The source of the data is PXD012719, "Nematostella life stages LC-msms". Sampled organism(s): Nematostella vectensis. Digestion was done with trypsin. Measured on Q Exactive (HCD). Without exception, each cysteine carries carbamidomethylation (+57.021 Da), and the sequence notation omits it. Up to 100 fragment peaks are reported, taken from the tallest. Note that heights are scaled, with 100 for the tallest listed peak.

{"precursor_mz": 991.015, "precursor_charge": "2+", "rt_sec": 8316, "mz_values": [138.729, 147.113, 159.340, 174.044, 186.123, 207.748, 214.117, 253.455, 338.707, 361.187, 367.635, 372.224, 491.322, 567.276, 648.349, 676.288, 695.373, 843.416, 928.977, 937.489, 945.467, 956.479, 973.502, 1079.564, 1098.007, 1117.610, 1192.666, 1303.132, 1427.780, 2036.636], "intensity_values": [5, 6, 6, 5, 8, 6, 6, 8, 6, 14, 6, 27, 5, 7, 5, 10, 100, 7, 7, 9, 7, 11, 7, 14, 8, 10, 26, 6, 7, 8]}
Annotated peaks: y1 147.113, y3 372.224, y6 695.373, y8 937.489, y10 1079.564, y11 1192.666, b2 214.117, b3 361.187, b6 676.288, b9 973.502, b9-NH3 956.479, a2 186.123
Proposed peptide: NVFDEAILAALEPPEPQK
ID confidence: 99%
Could also be: none in contention
Modifications: none
Monoisotopic mass: 1980.0204 Da
Intensity explained: 67%
Bonds covered: 10 of 17
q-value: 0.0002
Source protein: Uncharacterized protein (NEMVEDRAFT_v1g189251, A7SFJ1)
Residues: 167-184
Taxon: Nematostella vectensis
Neutral mass: 1980.015 Da
Residues whose order the peaks leave open: N1-V2, D4-A6, L11-E12, P13-E15, P16-Q17